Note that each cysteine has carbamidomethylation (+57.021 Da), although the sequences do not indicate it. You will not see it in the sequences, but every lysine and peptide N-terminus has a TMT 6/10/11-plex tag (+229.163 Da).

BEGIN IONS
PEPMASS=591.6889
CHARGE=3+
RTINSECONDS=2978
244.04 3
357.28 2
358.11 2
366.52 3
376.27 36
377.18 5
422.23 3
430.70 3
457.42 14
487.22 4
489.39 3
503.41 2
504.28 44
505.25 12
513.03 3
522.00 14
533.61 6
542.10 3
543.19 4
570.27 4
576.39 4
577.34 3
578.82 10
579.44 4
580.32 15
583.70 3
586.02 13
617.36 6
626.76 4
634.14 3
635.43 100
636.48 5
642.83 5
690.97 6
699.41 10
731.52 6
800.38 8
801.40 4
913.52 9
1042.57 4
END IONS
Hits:
#1 VLTEQIENLQK [near certain]
Elemental formula: C73[13C]8H139N17[15N]2O24; Precursor error: -0.0 ppm; Explained intensity: 76%; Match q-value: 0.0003; Source protein: Unconventional myosin-IXa (MYO9A, B2RTY4); Species: Homo sapiens; Order not fixed by the main ion series: V1-Q5
Assigned peaks: y1+ = 376.27, y2+ = 504.28, y3+ = 617.36, y4+ = 731.52, y5++ = 430.70, b5+ = 800.38, b6+ = 913.52, b6++ = 457.42, b7+ = 1042.57, b7++ = 522.00, b8++ = 578.82, b9++ = 635.43, b10++ = 699.41, parent-H2O+++ = 586.02, y1+ M+1 = 377.18, y2+ M+1 = 505.25, b5+ M+1 = 801.40

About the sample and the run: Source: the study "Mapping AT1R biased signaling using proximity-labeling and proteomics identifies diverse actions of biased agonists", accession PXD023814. The biological source of the sample is Homo sapiens. Conditions of this sample: material: cells (streptavidin-enriched proximity-labeled proteins); genotype: doxycycline-inducible AT1R-APEX overexpression; extract: biotin-streptavidin enrichment; method: TMT multiplexed labeling, Orbitrap. Cleaved with trypsin. The technique used to fragment the peptides was CID. Fragment m/z values are accurate only to about 0.5.